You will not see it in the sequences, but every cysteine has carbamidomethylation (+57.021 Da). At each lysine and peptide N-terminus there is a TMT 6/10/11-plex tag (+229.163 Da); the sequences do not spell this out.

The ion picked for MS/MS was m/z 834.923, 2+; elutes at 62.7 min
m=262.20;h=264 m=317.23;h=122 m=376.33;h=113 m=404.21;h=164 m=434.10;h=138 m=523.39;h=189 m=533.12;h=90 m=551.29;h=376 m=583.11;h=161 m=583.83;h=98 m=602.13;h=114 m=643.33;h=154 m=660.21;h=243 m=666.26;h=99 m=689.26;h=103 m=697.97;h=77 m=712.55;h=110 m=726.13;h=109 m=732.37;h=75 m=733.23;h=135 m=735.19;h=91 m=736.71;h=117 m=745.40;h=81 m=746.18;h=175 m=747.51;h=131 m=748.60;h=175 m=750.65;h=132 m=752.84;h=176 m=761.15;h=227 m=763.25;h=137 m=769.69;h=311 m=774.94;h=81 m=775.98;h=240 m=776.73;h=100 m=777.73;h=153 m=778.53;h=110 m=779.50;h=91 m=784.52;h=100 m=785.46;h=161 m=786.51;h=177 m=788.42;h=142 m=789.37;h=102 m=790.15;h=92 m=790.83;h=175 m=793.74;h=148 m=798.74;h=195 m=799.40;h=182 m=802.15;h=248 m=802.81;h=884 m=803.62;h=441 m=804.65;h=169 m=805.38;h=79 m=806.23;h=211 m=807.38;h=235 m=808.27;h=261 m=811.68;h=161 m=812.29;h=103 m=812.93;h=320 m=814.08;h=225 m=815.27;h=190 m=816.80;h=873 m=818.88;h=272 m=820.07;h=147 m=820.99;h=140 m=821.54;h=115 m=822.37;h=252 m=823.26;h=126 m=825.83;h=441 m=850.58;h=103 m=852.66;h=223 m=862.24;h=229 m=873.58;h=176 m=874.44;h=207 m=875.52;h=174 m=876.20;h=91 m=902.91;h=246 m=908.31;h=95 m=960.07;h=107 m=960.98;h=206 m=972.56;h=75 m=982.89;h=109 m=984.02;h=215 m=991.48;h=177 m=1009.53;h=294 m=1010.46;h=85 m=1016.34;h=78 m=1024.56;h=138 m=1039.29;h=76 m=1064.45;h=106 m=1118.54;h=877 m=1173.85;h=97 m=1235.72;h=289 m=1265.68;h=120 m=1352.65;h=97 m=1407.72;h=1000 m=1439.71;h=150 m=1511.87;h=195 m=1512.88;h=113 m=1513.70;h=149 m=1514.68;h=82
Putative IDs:
1. SSFPLTFPEGDSR, probability 99%
Modified residues: only the fixed ones; Chemical formula: C72[13C]4H114N17[15N]O24; Theoretical neutral mass: 1667.8358 Da; Cleavages seen: 8 of 12; Source protein: Bromodomain adjacent to zinc finger domain protein 2A (Baz2a, Q91YE5); Protein's organism: Mus musculus; Precursor neutral mass: 1667.831 Da
Peak identities:
y2 262.20
b1 317.23
b2 404.21
y4 434.10
a3 523.39
b3 551.29
y6 660.21
y7 807.38
parent-H2O 2+ 825.83
y8 908.31
b7-H2O 991.48
b7 1009.53
b7 iso1 1010.46
y10 1118.54
b9 1235.72
y11 1265.68
y12 1352.65
b11 1407.72

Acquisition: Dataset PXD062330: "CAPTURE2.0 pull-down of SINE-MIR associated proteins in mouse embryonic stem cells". Species of origin: Mus musculus. Recorded for this sample: strain: embryonic stem cells; material: cells; extract: CAPTURE2.0 biotin pull-down (biotinylated dCas9 with MIR-targeting sgRNAs). Protein digestion was performed with trypsin. Fragmentation was carried out by CID, with Orbitrap Eclipse as the instrument. Low-resolution MS/MS; allow 0.5 m/z on fragment masses.